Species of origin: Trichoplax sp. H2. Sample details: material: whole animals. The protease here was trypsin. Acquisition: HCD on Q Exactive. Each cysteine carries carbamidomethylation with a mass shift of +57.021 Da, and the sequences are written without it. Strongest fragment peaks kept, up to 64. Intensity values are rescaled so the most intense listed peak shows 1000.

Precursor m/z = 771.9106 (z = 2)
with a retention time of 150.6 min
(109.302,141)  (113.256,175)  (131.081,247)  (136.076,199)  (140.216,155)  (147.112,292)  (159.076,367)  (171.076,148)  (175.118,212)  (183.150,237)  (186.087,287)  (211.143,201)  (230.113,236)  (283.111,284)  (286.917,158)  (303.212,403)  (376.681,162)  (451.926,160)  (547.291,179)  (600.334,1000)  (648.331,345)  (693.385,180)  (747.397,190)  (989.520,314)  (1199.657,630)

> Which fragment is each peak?
- 131.081: a2
- 159.076: b2
- 175.118: y1
- 183.150: internal-PI-CO
- 186.087: internal-AN
- 211.143: internal-PI
- 230.113: b3
- 303.212: y2
- 600.334: y10++
- 648.331: y5
- 747.397: y6
- 989.520: y8
- 1199.657: y10

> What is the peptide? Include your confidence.
SAANPIEIVTEDKR - 0.99

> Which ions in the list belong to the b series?
b2 and b3.

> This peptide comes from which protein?
Lupus La protein (TRIADDRAFT_54211, B3RRE9, Trichoplax adhaerens), residues 51 to 64.